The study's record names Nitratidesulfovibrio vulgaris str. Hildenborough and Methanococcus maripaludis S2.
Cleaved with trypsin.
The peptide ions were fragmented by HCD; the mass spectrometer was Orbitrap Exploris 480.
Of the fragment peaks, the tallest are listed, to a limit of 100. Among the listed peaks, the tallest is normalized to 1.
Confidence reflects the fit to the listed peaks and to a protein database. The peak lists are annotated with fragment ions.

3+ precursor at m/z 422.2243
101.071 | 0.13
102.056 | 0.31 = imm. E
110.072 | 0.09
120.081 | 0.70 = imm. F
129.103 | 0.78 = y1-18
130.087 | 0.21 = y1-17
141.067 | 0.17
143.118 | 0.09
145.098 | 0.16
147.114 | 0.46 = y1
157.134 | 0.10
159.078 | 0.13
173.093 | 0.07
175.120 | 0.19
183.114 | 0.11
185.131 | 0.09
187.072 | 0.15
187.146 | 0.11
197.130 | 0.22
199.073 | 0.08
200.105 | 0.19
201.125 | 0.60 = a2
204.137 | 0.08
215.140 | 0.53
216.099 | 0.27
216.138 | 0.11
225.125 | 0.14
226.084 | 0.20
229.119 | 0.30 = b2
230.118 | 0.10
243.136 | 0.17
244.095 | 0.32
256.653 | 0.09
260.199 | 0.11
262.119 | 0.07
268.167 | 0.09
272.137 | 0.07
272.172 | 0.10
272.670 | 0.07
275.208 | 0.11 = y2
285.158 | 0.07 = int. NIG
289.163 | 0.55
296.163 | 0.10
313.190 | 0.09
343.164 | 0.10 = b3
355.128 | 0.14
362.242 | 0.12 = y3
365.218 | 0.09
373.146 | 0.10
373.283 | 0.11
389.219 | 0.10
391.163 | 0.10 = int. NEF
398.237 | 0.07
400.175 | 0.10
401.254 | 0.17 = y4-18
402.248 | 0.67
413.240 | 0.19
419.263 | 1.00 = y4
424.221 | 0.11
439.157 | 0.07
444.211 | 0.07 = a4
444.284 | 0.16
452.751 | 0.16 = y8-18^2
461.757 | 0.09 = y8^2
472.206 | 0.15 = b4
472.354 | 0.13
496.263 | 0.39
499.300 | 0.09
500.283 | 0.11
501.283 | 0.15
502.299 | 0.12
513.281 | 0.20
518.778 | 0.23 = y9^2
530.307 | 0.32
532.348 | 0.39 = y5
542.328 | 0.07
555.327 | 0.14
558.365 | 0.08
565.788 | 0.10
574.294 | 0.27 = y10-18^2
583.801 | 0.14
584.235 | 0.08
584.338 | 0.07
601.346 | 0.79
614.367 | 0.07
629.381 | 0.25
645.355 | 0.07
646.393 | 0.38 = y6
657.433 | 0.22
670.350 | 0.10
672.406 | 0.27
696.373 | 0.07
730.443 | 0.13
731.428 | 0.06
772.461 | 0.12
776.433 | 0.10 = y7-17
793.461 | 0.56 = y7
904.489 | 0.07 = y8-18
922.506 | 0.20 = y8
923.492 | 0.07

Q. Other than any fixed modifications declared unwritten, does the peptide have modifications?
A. Nope.

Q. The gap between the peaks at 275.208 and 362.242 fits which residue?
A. The peaks are 87.034 apart, matching serine (S) with residue mass 87.032.

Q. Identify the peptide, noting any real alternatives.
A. VENEFNIGSKK (high, 99%)

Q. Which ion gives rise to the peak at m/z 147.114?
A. m/z: 147.114 | Ion: y1 | Description: the last residue (K), charge 1+

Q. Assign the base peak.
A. m/z: 419.263 | Ion: y4 | Description: the last 4 residues (GSKK), charge 1+